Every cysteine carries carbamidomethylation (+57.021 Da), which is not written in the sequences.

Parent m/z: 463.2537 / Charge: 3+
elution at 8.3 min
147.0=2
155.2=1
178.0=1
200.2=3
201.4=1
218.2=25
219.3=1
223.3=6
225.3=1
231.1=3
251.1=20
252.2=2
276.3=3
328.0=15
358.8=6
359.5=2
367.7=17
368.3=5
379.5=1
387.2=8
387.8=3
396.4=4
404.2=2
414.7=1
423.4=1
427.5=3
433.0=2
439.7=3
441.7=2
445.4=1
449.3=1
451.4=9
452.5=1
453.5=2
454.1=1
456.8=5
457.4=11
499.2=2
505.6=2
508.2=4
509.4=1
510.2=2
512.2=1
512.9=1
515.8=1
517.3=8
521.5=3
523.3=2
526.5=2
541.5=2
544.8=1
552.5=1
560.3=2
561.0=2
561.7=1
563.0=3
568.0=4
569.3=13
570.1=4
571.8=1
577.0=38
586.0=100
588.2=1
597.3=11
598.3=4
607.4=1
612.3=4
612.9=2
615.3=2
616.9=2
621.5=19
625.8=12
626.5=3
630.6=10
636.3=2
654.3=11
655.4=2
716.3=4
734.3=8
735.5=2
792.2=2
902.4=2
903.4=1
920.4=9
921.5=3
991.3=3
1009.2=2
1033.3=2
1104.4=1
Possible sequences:
#1 HLKFKHSYEAK, very high
Chemical formula: C65H98N18O16; Error: -1.1 ppm; Backbone bonds with an ion: 8 of 10
Fragment matches: 147.0 [y1] | 218.2 [y2] | 251.1 [b2] | 328.0 [b5++] | 358.8 [y6-H2O++] | 367.7 [y6++] | 387.2 [b6-H2O++] | 396.4 [b6++] | 439.7 [b7++] | 457.4 [prec-H2O+++] | 508.2 [b4-H2O] | 521.5 [b8++] | 560.3 [y9-H2O++] | 569.3 [y9++] | 577.0 [b9-H2O++] | 586.0 [b9++] | 597.3 [y5] | 598.3 [y5 isotope] | 612.3 [b10-H2O++] | 616.9 [y10-H2O++] | 621.5 [b10++] | 625.8 [y10++] | 654.3 [b5] | 655.4 [b5 isotope] | 716.3 [y6-H2O] | 734.3 [y6] | 735.5 [y6 isotope]

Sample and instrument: The sample originates from Lactiplantibacillus plantarum WCFS1. Sample details: strain: WCFS1; material: culture supernatant proteins; medium: chemically defined medium; extract: TCA precipitation, SDS-PAGE gel slices; genotype: lgt deletion mutant; fraction: gel slice 5. Cleavage enzyme: trypsin. Acquisition details: instrument LTQ Orbitrap, fragmentation CID. Low-resolution MS/MS; allow 0.5 m/z on fragment masses.